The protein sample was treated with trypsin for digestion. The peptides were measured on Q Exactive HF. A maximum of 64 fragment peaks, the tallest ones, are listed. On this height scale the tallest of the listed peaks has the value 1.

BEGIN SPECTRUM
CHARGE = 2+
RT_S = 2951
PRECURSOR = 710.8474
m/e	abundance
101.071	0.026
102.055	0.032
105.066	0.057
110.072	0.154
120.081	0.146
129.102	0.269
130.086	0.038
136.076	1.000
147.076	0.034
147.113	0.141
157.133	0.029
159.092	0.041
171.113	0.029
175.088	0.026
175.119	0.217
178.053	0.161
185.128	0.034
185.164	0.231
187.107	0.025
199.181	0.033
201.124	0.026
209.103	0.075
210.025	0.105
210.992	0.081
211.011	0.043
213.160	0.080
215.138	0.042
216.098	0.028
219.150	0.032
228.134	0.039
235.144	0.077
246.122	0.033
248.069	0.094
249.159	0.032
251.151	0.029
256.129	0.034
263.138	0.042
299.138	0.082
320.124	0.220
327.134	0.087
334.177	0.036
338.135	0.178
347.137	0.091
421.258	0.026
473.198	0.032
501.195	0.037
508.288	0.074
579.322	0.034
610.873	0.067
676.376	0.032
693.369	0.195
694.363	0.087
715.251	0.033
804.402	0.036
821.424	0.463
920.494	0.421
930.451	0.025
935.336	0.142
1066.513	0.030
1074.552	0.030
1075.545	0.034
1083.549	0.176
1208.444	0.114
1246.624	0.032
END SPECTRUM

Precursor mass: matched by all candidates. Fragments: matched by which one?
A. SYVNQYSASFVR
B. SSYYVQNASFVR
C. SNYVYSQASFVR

SSYYVQNASFVR (B). Matches (b and y ions) = 4 for A, 11 for B and 4 for C.

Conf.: 99%
Identified fragments:
- immonium Y, 136.076
- y7, 821.424
- y8, 920.494
- b3-H2O, 320.124
- y1, 175.119
- y6, 693.369
- b3, 338.135
- y9, 1083.549
- immonium F, 120.081
- int(YY), 327.134
- int(YY-CO), 299.138
- int(YV-CO), 235.144
- y4, 508.288
- int(YV), 263.138
- int(VQ), 228.134
- b4, 501.195
- y7-NH3, 804.402
- int(SFV), 334.177
- a2, 147.076
- y5, 579.322
- y10, 1246.624
- y3, 421.258
- immonium Q, 101.071